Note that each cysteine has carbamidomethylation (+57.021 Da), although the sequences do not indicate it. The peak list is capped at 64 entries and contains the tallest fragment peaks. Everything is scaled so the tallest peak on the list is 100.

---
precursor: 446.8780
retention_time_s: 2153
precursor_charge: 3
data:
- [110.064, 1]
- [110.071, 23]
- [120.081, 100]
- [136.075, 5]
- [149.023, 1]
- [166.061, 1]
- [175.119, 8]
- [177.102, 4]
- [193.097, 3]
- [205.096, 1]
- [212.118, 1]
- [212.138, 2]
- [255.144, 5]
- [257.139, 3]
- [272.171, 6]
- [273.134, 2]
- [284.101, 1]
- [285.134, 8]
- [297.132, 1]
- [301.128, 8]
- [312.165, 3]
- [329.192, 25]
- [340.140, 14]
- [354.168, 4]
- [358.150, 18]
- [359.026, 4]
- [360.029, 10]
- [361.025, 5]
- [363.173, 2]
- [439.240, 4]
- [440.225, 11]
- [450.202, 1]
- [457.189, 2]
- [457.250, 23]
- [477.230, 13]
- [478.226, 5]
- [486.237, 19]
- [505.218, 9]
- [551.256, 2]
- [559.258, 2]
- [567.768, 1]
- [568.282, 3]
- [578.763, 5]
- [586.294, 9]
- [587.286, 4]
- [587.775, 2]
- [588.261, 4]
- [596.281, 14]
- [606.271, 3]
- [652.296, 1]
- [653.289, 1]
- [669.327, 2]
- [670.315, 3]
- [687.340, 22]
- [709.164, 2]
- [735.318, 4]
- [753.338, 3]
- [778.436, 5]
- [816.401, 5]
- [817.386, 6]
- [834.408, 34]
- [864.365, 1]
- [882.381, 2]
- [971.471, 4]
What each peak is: 110.07 (imm. H); 120.08 (imm. F); 136.08 (imm. Y); 175.12 (y1); 177.10 (a2); 205.10 (b2); 255.14 (y2-17); 272.17 (y2); 273.13 (internal YH-28); 285.13 (y5-17(2+)); 301.13 (internal YH); 312.17 (y3-17); 329.19 (y3); 358.15 (internal GYH); 439.24 (y4-18); 440.23 (y4-17); 457.25 (y4); 477.23 (y8-18(2+)); 486.24 (y8(2+)); 505.22 (b4); 559.26 (y9-17(2+)); 567.77 (y9(2+)); 586.29 (y5); 596.28 (y10(2+)); 669.33 (y6-18); 670.32 (y6-17); 687.34 (y6); 735.32 (b6-18); 753.34 (b6); 816.40 (y7-18); 817.39 (y7-17); 834.41 (y7); 864.37 (b7-18); 882.38 (b7); 971.47 (y8)
Sequence: FGYHFTQ(deam)QGPR
Chance of being right: 0.99
Alternatives: -
Modifications: deamidation on Q7
Chemical formula: C62H83N17O17
Theoretical neutral mass: 1337.6153 Da
Precursor error: -2.3 ppm
Measured neutral mass: 1337.612 Da
Residues the ladder does not order: none

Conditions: Origin (species): Homo sapiens. Protease: trypsin. The technique used to fragment the peptides was HCD.